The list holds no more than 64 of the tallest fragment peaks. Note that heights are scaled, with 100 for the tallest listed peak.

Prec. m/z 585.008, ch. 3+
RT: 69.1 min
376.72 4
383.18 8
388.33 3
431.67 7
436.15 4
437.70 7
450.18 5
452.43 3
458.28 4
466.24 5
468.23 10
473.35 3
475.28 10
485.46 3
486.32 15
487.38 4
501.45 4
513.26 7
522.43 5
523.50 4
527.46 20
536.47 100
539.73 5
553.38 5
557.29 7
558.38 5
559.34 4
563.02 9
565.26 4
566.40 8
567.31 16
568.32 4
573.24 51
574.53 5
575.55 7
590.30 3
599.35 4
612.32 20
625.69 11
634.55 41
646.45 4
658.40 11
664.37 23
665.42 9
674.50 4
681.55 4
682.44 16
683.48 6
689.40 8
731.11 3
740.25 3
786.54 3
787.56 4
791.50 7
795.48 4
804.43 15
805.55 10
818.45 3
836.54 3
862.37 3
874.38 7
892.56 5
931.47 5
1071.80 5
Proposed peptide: IGTTIPVPGIDTSIIQK, 0.99
Modifications: none
Chemical formula: C79H137N19O25
Monoisotopic mass: 1752.0033 Da
Backbone bonds with an ion: 7 of 16
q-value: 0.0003
Species: Clostridioides difficile
Measured neutral mass: 1752.002 Da
Residues whose order the peaks leave open: I1-I5, P6-V7, P8-G9, T12-S13, I15-K17
Ion assignments: {"388.33": "y3", "468.23": "b5-H2O", "475.28": "b10++", "486.32": "b5", "487.38": "b5 isotope", "501.45": "y4", "527.46": "y10-H2O++", "536.47": "y10++", "634.55": "y12++", "664.37": "b7-H2O", "665.42": "b7-H2O isotope", "682.44": "b7", "689.40": "y6", "804.43": "y7", "805.55": "y7 isotope", "836.54": "b9"}

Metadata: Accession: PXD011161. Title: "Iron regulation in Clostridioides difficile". The sample was prepared from Clostridioides difficile 050-P50-2011. Digestion: trypsin. The spectra come from LTQ Orbitrap Elite, and fragmentation was by CID. MS2 resolution: low (0.5 m/z tolerance).